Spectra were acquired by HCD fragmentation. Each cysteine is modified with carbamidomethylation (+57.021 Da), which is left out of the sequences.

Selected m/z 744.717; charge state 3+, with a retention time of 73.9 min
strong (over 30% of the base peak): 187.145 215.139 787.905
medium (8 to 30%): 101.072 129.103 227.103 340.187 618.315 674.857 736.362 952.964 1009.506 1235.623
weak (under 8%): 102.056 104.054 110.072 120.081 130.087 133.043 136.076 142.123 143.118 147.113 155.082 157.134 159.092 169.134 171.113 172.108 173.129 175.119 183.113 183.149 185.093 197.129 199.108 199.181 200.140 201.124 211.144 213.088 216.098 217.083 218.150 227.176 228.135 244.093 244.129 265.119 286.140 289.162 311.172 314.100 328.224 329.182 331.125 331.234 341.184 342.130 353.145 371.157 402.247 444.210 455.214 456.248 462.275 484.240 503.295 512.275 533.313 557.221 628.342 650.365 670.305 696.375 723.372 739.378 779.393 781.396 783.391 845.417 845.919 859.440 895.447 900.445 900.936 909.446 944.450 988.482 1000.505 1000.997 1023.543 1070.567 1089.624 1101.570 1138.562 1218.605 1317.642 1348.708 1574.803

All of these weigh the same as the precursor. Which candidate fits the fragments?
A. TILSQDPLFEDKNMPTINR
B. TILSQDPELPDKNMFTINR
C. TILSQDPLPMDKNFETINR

B - TILSQDPELPDKNMFTINR. The b and y ion matches total 13 for A, 22 for B and 14 for C.

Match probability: 0.99
Ion assignments:
immonium Q: 101.072
immonium E: 102.056
immonium M: 104.054
immonium F: 120.081
internal LS-CO: 173.129
y1+: 175.119
internal LS-H2O: 183.113
internal LP-CO: 183.149
internal DP-CO: 185.093
a2+: 187.145
b2-H2O+: 197.129
internal PE-CO: 199.108
internal IL-CO: 199.181
internal IN-CO: 200.140
internal LS: 201.124
internal LP: 211.144
internal DP: 213.088
b2+: 215.139
internal SQ: 216.098
internal PE: 227.103
internal IL: 227.176
internal IN: 228.135
internal QD: 244.093
internal DK: 244.129
y2+: 289.162
internal LSQ-H2O: 311.172
b3+: 328.224
internal LSQ: 329.182
internal SQD: 331.125
internal PEL: 340.187
internal PDK: 341.184
internal DPE: 342.130
y3+: 402.247
internal LSQD: 444.210
internal DPEL: 455.214
y4+: 503.295
y8++: 512.275
y10++: 618.315
y5+: 650.365
y11++: 674.857
y12++: 739.378
y13-NH3++: 779.393
y13++: 787.905
y14++: 845.417
y14++ isotope: 845.919
y7+: 895.447
y15-H2O++: 900.445
y15-NH3++: 900.936
y15++: 909.446
y16-NH3++: 944.450
y16++: 952.964
y17-H2O++: 1000.505
y17-NH3++: 1000.997
y17++: 1009.506
y8+: 1023.543
y9+: 1138.562
y10-NH3+: 1218.605
y10+: 1235.623
y11+: 1348.708
y13+: 1574.803